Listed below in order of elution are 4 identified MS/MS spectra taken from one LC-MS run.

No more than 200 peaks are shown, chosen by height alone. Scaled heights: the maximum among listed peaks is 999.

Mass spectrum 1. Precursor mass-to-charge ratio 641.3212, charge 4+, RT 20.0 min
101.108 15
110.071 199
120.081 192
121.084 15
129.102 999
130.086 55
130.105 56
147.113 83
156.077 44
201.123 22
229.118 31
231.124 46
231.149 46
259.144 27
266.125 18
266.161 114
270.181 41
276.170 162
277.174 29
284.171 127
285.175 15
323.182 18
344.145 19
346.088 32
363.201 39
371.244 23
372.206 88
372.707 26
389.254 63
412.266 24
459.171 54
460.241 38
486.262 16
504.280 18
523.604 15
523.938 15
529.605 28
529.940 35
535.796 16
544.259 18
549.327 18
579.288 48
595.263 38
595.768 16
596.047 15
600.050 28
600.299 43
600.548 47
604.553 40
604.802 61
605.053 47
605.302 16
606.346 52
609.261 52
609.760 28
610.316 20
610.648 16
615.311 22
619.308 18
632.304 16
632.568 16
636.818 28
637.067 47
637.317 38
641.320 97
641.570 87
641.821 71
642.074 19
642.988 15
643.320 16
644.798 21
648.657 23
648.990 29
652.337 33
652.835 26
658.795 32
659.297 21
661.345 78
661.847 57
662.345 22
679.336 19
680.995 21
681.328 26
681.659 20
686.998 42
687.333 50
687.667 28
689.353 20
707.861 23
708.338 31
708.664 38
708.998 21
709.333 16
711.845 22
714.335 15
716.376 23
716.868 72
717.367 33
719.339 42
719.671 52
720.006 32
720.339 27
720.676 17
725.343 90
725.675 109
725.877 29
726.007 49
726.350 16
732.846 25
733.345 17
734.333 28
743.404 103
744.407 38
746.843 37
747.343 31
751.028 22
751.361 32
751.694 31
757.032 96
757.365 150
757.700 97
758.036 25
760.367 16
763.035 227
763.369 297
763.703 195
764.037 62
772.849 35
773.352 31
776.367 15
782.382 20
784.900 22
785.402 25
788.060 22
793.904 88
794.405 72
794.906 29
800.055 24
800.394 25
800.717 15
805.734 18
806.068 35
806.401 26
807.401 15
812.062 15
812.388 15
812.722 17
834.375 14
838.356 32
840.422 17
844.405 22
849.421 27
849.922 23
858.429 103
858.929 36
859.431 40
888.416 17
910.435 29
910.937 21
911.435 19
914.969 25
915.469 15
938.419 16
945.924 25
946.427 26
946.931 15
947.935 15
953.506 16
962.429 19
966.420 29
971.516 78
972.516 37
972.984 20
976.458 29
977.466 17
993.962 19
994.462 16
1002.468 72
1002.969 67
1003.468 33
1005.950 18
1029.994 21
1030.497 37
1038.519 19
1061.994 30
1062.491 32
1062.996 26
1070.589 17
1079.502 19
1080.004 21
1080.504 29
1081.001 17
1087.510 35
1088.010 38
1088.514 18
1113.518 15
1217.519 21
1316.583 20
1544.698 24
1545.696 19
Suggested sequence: FKLDDDLEHQGGHVLDHGHKHK
Match confidence: confident
Competing matches: n/a
Monoisotopic mass: 2561.2524 Da; Precursor mass error: +1.3 ppm; Source protein: Kininogen-1 (KNG1, P01042); Residues: 477-498; Residues whose order the peaks leave open: L7-E8, G11-H13
Ions assigned: 147.113 is y1, 284.171 is y2, 412.266 is y3, 549.327 is y4, 606.346 is y5, 743.404 is y6, 372.206 is y6++, 858.429 is y7, 971.516 is y8, 486.262 is y8++, 1070.589 is y9, 535.796 is y9++, 661.345 is y12++, 793.904 is y14++, 529.605 is y14+++, 914.969 is y16++, 610.316 is y16+++, 648.657 is y17+++, 1029.994 is y18++, 686.998 is y18+++, 1087.510 is y19++, 725.343 is y19+++, 544.259 is y19++++, 763.035 is y20+++, 805.734 is y21+++, 604.553 is y21++++, 276.170 is b2, 389.254 is b3, 504.280 is b4, 619.308 is b5, 734.333 is b6, 976.458 is b8, 1113.518 is b9, 746.843 is b13++, 910.435 is b16++, 760.367 is b20+++, 129.102 is y1-H2O, 130.086 is y1-NH3, 266.161 is y2-H2O, 840.422 is y7-H2O, 953.506 is y8-H2O, 652.337 is y12-H2O++, 716.376 is y13-H2O++, 716.868 is y13-NH3++, 784.900 is y14-H2O++, 849.421 is y15-H2O++, 259.144 is b2-NH3, 371.244 is b3-H2O, 844.405 is b15-NH3++, 636.818 is precursor-H2O++++, 637.067 is precursor-NH3++++, 641.320 is precursor++++, 201.123 is LD-CO internal, 229.118 is LD internal, 266.125 is HQ internal, 323.182 is GHK internal, 344.145 is LDD internal, 346.088 is DDD internal, 459.171 is LDDD internal, 460.241 is HGHK internal, 101.108 is imm K, 110.071 is imm H, 120.081 is imm F, 121.084 is imm F isotope, 130.105 is y1-H2O isotope, 277.174 is b2 isotope, 285.175 is y2 isotope, 372.707 is y6++ isotope, 529.940 is y14+++ isotope, 604.802 is y21++++ isotope, 605.053 is y21++++ 2nd isotope, 605.302 is y21++++ 3rd isotope, 610.648 is y16+++ isotope, 637.317 is precursor-NH3++++ isotope, 641.570 is precursor++++ isotope, 641.821 is precursor++++ 2nd isotope, 642.074 is precursor++++ 3rd isotope, 648.990 is y17+++ isotope, 652.835 is y12-H2O++ isotope, 661.847 is y12++ isotope, 662.345 is y12++ 2nd isotope, 687.333 is y18+++ isotope, 687.667 is y18+++ 2nd isotope, 717.367 is y13-NH3++ isotope, 725.675 is y19+++ isotope, 726.007 is y19+++ 2nd isotope, 744.407 is y6 isotope, 747.343 is b13++ isotope, 763.369 is y20+++ isotope, 763.703 is y20+++ 2nd isotope, 764.037 is y20+++ 3rd isotope, 785.402 is y14-H2O++ isotope, 794.405 is y14++ isotope, 794.906 is y14++ 2nd isotope, 806.068 is y21+++ isotope, 806.401 is y21+++ 2nd isotope, 849.922 is y15-H2O++ isotope, 859.431 is y7 isotope, 910.937 is b16++ isotope, 911.435 is b16++ 2nd isotope, 915.469 is y16++ isotope, 972.516 is y8 isotope, 977.466 is b8 isotope, 1030.497 is y18++ isotope, 1088.010 is y19++ isotope, 1088.514 is y19++ 2nd isotope

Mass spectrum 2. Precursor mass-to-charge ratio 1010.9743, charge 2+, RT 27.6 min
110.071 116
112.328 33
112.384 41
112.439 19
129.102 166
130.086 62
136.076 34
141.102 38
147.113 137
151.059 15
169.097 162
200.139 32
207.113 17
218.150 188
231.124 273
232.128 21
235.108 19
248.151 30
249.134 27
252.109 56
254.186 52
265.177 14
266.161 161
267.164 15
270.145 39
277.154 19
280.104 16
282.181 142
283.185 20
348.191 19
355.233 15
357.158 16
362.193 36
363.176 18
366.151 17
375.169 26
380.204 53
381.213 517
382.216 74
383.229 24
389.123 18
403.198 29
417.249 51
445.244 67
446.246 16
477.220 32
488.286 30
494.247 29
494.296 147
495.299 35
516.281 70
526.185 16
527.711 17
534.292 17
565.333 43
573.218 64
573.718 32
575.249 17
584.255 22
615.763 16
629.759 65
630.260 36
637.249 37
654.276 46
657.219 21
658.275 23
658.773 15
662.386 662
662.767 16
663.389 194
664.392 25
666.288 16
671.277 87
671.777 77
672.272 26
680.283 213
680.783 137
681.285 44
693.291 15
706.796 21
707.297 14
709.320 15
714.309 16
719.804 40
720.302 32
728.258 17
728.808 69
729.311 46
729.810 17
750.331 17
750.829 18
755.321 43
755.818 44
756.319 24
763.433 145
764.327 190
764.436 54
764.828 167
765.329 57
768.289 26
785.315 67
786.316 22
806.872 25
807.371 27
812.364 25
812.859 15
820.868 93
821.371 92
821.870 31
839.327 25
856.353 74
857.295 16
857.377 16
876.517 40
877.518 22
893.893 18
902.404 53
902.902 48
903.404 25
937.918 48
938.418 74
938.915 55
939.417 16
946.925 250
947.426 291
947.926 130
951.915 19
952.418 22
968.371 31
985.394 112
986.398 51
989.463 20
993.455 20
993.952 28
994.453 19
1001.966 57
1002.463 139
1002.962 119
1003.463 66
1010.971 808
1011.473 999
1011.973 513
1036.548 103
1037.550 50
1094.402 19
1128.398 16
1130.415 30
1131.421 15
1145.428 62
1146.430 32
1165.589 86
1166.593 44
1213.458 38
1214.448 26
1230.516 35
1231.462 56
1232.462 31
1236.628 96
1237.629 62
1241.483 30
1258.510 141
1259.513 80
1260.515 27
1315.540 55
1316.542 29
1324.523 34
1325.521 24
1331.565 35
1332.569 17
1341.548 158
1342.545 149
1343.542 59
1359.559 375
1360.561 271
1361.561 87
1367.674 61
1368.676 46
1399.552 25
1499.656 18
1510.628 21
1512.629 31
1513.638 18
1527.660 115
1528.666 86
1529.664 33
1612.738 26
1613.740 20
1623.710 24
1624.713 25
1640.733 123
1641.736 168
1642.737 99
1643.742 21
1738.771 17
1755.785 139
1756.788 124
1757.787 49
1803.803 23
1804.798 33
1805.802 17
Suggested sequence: KHNNC(+57.02)MAEC(+57.02)LTPAIYAK
Match confidence: confident
Competing matches: n/a
Monoisotopic mass: 2019.9329 Da; Precursor mass error: +0.6 ppm; Source protein: Creatine kinase S-type, mitochondrial (CKMT2, P17540); Residues: 59-75; Residues whose order the peaks leave open: none
Ions assigned: 147.113 is y1, 218.150 is y2, 381.213 is y3, 494.296 is y4, 565.333 is y5, 662.386 is y6, 763.433 is y7, 876.517 is y8, 1036.548 is y9, 1165.589 is y10, 1236.628 is y11, 1367.674 is y12, 1641.736 is y14, 1755.785 is y15, 946.925 is y16++, 266.161 is b2, 380.204 is b3, 494.247 is b4, 654.276 is b5, 785.315 is b6, 856.353 is b7, 985.394 is b8, 1145.428 is b9, 573.218 is b9++, 1258.510 is b10, 629.759 is b10++, 1359.559 is b11, 680.283 is b11++, 728.808 is b12++, 1527.660 is b13, 764.327 is b13++, 1640.733 is b14, 820.868 is b14++, 1803.803 is b15, 902.404 is b15++, 937.918 is b16++, 129.102 is y1-H2O, 130.086 is y1-NH3, 200.139 is y2-H2O, 1738.771 is y15-NH3, 938.418 is y16-NH3++, 248.151 is b2-H2O, 249.134 is b2-NH3, 362.193 is b3-H2O, 363.176 is b3-NH3, 477.220 is b4-NH3, 637.249 is b5-NH3, 768.289 is b6-NH3, 839.327 is b7-NH3, 968.371 is b8-NH3, 1128.398 is b9-NH3, 1241.483 is b10-NH3, 1341.548 is b11-H2O, 671.277 is b11-H2O++, 719.804 is b12-H2O++, 1510.628 is b13-NH3, 755.321 is b13-H2O++, 755.818 is b13-NH3++, 1623.710 is b14-NH3, 812.364 is b14-NH3++, 893.893 is b15-NH3++, 1230.516 is a10, 1331.565 is a11, 1499.656 is a13, 1612.738 is a14, 1001.966 is precursor-H2O++, 1002.463 is precursor-NH3++, 1010.971 is precursor++, 141.102 is PA-CO internal, 169.097 is PA internal, 207.113 is YA-CO internal, 235.108 is YA internal, 252.109 is HN internal, 270.145 is TPA internal, 277.154 is IY internal, 282.181 is PAI internal, 348.191 is AIY internal, 357.158 is C(+57.02)LT-H2O internal, 366.151 is HNN internal, 375.169 is C(+57.02)LT internal, 383.229 is LTPA internal, 389.123 is NNC(+57.02) internal, 445.244 is PAIY internal, 516.281 is PAIYA internal, 526.185 is HNNC(+57.02) internal, 110.071 is imm H, 136.076 is imm Y, 267.164 is b2 isotope, 283.185 is PAI internal isotope, 382.216 is y3 isotope, 446.246 is PAIY internal isotope, 495.299 is y4 isotope, 573.718 is b9++ isotope, 630.260 is b10++ isotope, 663.389 is y6 isotope, 664.392 is y6 2nd isotope, 671.777 is b11-H2O++ isotope, 672.272 is b11-H2O++ 2nd isotope, 680.783 is b11++ isotope, 681.285 is b11++ 2nd isotope, 720.302 is b12-H2O++ isotope, 729.311 is b12++ isotope, 729.810 is b12++ 2nd isotope, 756.319 is b13-NH3++ isotope, 764.436 is y7 isotope, 764.828 is b13++ isotope, 765.329 is b13++ 2nd isotope, 786.316 is b6 isotope, 812.859 is b14-NH3++ isotope, 821.371 is b14++ isotope, 821.870 is b14++ 2nd isotope, 877.518 is y8 isotope, 902.902 is b15++ isotope, 903.404 is b15++ 2nd isotope, 938.915 is y16-NH3++ isotope, 939.417 is y16-NH3++ 2nd isotope, 947.426 is y16++ isotope, 947.926 is y16++ 2nd isotope, 986.398 is b8 isotope, 1002.962 is precursor-NH3++ isotope, 1003.463 is precursor-NH3++ 2nd isotope, 1011.473 is precursor++ isotope, 1011.973 is precursor++ 2nd isotope, 1037.550 is y9 isotope, 1146.430 is b9 isotope, 1166.593 is y10 isotope, 1237.629 is y11 isotope, 1259.513 is b10 isotope, 1260.515 is b10 2nd isotope, 1332.569 is a11 isotope, 1342.545 is b11-H2O isotope, 1343.542 is b11-H2O 2nd isotope, 1360.561 is b11 isotope, 1361.561 is b11 2nd isotope, 1368.676 is y12 isotope, 1528.666 is b13 isotope, 1529.664 is b13 2nd isotope, 1613.740 is a14 isotope, 1624.713 is b14-NH3 isotope, 1642.737 is y14 isotope, 1643.742 is y14 2nd isotope, 1756.788 is y15 isotope, 1757.787 is y15 2nd isotope, 1804.798 is b15 isotope, 1805.802 is b15 2nd isotope

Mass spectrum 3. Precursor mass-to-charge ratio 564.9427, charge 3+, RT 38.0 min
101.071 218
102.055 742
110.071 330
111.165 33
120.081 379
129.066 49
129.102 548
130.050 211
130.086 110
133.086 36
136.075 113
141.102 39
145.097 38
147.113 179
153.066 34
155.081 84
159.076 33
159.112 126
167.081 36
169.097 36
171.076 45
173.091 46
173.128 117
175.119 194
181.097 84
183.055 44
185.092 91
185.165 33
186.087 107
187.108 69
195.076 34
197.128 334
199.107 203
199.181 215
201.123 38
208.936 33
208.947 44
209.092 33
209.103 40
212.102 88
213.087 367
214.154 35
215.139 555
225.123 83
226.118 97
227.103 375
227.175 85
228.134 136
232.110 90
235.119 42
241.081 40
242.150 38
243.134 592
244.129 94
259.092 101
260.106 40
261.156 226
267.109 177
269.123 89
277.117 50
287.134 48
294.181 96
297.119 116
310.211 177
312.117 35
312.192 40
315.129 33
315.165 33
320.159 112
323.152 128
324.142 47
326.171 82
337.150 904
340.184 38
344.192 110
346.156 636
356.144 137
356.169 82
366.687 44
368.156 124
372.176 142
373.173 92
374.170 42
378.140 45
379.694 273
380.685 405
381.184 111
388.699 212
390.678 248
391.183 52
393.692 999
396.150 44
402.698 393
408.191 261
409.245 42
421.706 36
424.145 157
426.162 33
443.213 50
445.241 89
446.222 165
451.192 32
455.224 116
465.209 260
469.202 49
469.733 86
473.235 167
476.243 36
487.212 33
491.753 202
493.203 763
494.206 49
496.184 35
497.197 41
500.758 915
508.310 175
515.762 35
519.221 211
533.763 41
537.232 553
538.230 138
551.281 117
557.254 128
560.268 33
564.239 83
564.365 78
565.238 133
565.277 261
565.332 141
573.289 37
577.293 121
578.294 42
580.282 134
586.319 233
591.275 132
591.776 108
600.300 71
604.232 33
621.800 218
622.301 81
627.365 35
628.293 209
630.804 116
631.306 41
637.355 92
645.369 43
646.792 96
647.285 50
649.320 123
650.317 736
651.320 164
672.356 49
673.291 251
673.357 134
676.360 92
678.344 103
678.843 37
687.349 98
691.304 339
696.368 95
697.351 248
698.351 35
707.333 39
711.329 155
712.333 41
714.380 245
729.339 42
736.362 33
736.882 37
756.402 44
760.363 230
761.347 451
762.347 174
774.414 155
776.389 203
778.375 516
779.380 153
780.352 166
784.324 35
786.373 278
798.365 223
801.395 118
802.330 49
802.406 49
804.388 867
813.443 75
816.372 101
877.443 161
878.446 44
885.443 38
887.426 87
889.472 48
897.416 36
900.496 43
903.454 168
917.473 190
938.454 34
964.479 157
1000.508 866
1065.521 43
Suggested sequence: LEEAGGATSVQIEM(+15.99)NK
Match confidence: confident
Competing matches: n/a
Monoisotopic mass: 1691.8036 Da; Precursor mass error: +1.6 ppm; Residues whose order the peaks leave open: L1-E2
Ions assigned: 147.113 is y1, 261.156 is y2, 408.191 is y3, 537.232 is y4, 269.123 is y4++, 650.317 is y5, 778.375 is y6, 877.443 is y7, 964.479 is y8, 1065.521 is y9, 243.134 is b2, 372.176 is b3, 443.213 is b4, 557.254 is b6, 628.293 is b7, 729.339 is b8, 816.372 is b9, 129.102 is y1-H2O, 130.086 is y1-NH3, 244.129 is y2-NH3, 344.192 is y3-CH4SO, 473.235 is y4-CH4SO, 519.221 is y4-H2O, 586.319 is y5-CH4SO, 714.380 is y6-CH4SO, 760.363 is y6-H2O, 761.347 is y6-NH3, 380.685 is y6-H2O++, 813.443 is y7-CH4SO, 560.268 is y10-NH3++, 225.123 is b2-H2O, 711.329 is b8-H2O, 798.365 is b9-H2O, 215.139 is a2, 600.300 is a7, 186.087 is AGG internal, 287.134 is GGAT internal, 315.129 is EAGG internal, 315.165 is SVQ internal, 101.071 is imm Q, 102.055 is imm E, 381.184 is y6-H2O++ isotope, 651.320 is y5 isotope, 712.333 is b8-H2O isotope, 762.347 is y6-NH3 isotope, 779.380 is y6 isotope, 878.446 is y7 isotope

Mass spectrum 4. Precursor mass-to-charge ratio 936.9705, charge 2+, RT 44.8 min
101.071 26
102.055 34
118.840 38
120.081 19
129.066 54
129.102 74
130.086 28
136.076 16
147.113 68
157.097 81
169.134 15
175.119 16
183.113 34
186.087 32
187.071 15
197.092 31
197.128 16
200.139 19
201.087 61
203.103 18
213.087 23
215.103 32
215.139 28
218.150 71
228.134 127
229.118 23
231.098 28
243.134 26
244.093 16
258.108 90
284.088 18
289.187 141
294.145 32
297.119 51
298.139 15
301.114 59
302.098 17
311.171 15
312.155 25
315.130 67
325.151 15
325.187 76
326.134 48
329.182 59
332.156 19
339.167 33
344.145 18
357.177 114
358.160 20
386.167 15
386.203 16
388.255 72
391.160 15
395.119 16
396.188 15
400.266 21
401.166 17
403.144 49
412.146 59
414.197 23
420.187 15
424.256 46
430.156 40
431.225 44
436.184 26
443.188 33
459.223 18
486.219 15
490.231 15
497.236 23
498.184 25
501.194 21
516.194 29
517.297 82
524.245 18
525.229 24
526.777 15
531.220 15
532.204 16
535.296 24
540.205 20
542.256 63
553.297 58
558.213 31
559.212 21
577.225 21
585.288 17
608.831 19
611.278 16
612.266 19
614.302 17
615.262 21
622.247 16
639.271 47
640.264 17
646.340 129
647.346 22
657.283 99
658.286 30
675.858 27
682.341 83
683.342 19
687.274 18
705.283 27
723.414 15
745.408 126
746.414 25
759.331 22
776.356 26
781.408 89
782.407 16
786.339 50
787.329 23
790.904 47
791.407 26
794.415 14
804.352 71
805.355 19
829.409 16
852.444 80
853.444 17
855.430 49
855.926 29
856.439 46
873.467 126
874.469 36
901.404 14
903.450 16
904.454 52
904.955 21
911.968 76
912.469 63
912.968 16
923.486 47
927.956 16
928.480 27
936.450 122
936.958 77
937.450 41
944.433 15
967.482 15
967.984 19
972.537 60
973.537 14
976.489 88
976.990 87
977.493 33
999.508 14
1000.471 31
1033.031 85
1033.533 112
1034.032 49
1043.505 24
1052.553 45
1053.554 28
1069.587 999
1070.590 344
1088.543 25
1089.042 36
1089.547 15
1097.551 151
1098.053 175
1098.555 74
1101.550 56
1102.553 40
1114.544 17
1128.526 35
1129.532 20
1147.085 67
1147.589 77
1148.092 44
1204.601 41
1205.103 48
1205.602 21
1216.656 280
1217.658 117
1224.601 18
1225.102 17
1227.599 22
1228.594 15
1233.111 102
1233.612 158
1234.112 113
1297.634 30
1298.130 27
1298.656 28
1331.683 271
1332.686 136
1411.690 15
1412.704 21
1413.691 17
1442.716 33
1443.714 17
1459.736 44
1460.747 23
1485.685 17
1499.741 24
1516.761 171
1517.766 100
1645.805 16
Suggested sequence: VGAEGQDFPVQVEEVAAK
Match confidence: confident
Competing matches: n/a
Monoisotopic mass: 1871.9265 Da; Precursor mass error: -0.0 ppm; Source protein: Obscurin (OBSCN, Q5VST9); Residues: 1793-1810; Residues whose order the peaks leave open: V1-G2
Ions assigned: 147.113 is y1, 218.150 is y2, 289.187 is y3, 388.255 is y4, 517.297 is y5, 646.340 is y6, 745.408 is y7, 873.467 is y8, 972.537 is y9, 1069.587 is y10, 535.296 is y10++, 1216.656 is y11, 608.831 is y11++, 1331.683 is y12, 1459.736 is y13, 1516.761 is y14, 1645.805 is y15, 157.097 is b2, 228.134 is b3, 357.177 is b4, 414.197 is b5, 542.256 is b6, 657.283 is b7, 804.352 is b8, 901.404 is b9, 1000.471 is b10, 1128.526 is b11, 1227.599 is b12, 1485.685 is b14, 130.086 is y1-NH3, 1052.553 is y10-NH3, 1442.716 is y13-NH3, 1499.741 is y14-NH3, 339.167 is b4-H2O, 396.188 is b5-H2O, 524.245 is b6-H2O, 525.229 is b6-NH3, 639.271 is b7-H2O, 786.339 is b8-H2O, 787.329 is b8-NH3, 129.102 is a2, 200.139 is a3, 329.182 is a4, 386.203 is a5, 776.356 is a8, 927.956 is precursor-H2O++, 129.066 is GA internal, 169.134 is PV-CO internal, 186.087 is GQ internal, 187.071 is EG internal, 197.128 is PV internal, 201.087 is AE internal, 229.118 is VE internal, 244.093 is QD internal, 258.108 is GAE internal, 297.119 is EGQ-H2O internal, 301.114 is GQD internal, 315.130 is EGQ internal, 325.187 is PVQ internal, 358.160 is VEE internal, 386.167 is AEGQ internal, 391.160 is QDF internal, 424.256 is PVQV internal, 430.156 is EGQD internal, 459.223 is DFPV internal, 486.219 is QVEE internal, 553.297 is PVQVE internal, 682.341 is PVQVEE internal, 101.071 is imm Q, 102.055 is imm E, 120.081 is imm F, 647.346 is y6 isotope, 658.286 is b7 isotope, 683.342 is PVQVEE internal isotope, 746.414 is y7 isotope, 805.355 is b8 isotope, 874.469 is y8 isotope, 973.537 is y9 isotope, 1053.554 is y10-NH3 isotope, 1070.590 is y10 isotope, 1129.532 is b11 isotope, 1217.658 is y11 isotope, 1228.594 is b12 isotope, 1332.686 is y12 isotope, 1443.714 is y13-NH3 isotope, 1460.747 is y13 isotope, 1517.766 is y14 isotope

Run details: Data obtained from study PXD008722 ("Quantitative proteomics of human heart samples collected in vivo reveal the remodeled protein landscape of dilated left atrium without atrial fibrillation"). The sample was prepared from Homo sapiens. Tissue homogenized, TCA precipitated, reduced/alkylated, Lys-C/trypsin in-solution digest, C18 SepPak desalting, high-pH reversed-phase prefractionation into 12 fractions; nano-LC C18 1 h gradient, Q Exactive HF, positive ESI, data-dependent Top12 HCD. Conditions of this sample: material: right atrium biopsy; clinical group: mitral valve regurgitation; fraction: 8. Proteins were digested with trypsin. Fragmented by HCD.